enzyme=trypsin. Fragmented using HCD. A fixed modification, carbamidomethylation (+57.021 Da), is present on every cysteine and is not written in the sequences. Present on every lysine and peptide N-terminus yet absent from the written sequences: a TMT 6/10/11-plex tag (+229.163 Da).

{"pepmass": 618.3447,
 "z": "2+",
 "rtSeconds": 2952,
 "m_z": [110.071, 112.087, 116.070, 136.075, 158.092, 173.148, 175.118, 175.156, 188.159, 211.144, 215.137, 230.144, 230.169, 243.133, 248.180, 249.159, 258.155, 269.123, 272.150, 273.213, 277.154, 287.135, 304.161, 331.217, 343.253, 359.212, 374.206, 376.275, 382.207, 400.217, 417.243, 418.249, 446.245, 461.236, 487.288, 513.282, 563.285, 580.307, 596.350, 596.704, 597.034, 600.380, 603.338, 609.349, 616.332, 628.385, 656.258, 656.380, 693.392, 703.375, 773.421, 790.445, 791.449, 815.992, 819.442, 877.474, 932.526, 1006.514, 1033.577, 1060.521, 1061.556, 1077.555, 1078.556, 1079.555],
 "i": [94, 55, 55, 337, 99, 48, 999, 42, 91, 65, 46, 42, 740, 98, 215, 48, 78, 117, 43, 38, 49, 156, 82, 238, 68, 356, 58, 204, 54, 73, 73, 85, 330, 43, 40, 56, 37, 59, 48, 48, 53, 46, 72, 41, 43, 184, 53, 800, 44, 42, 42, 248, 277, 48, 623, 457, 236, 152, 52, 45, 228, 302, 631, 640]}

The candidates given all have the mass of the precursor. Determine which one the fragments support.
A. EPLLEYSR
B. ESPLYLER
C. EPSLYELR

B, peptide ESPLYLER. The counts of b and y ions that match are 4 for A, 12 for B and 9 for C.

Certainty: almost certain
Matched peaks: [(175.118, "y1"), (656.380, "b4"), (230.169, "intact tag"), (819.442, "b5"), (877.474, "y7"), (359.212, "b1"), (136.075, "imm(Y)"), (446.245, "b2"), (791.449, "a5"), (790.445, "y6"), (331.217, "a1"), (932.526, "b6"), (628.385, "a4"), (287.135, "y2-NH3"), (158.092, "y1-NH3"), (243.133, "internal LE"), (418.249, "a2"), (304.161, "y2"), (417.243, "y3"), (400.217, "y3-NH3"), (211.144, "internal PL"), (580.307, "y4"), (374.206, "internal PLY"), (112.087, "imm(R-NH3)"), (277.154, "internal LY"), (249.159, "internal LY-CO"), (215.137, "internal LE-CO"), (693.392, "y5"), (461.236, "internal SPLY"), (616.332, "internal PLYLE"), (773.421, "y6-NH3"), (487.288, "internal PLYL"), (563.285, "y4-NH3")]